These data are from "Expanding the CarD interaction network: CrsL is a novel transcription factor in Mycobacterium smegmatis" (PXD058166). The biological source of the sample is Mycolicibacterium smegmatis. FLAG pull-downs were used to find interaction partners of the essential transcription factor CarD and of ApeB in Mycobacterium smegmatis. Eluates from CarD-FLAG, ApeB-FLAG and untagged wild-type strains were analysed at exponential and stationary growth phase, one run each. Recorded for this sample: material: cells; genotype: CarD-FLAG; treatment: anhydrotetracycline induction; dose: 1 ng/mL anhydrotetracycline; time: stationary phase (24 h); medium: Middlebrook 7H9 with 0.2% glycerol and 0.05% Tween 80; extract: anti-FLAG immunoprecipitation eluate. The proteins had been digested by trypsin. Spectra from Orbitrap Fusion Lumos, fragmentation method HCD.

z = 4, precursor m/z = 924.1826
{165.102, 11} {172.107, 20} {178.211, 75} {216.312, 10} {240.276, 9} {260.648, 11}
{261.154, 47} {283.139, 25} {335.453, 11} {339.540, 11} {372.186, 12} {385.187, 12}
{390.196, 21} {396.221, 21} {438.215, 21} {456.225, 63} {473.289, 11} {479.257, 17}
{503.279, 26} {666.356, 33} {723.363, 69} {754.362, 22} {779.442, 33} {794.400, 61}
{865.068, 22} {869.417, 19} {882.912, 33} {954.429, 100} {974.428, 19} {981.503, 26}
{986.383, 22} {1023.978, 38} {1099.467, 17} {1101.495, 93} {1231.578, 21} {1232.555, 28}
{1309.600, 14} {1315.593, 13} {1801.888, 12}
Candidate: C[Pyro-carbamidomethyl]LKAPILSDSSC[Carbamidomethyl]KSAYPGQITSNMFC[Carbamidomethyl]AGYLEGGK (confidence 0.70)
Assigned peaks: 954.429 -> y9; 1101.495 -> y10; 723.363 -> y7; 456.225 -> b4; 794.400 -> y8; 261.154 -> y3; 1023.978 -> b19^2+; 666.356 -> b6; 779.442 -> b7; 882.912 -> b16^2+; 503.279 -> y5; 981.503 -> b9; 283.139 -> internal PGQ; 754.362 -> b21^3+; 865.068 -> b24^3+; 390.196 -> y4; 396.221 -> internal PGQI; 438.215 -> b4-H2O; 1231.578 -> b23^2+; 1315.593 -> b12; 372.186 -> y4-H2O; 385.187 -> b3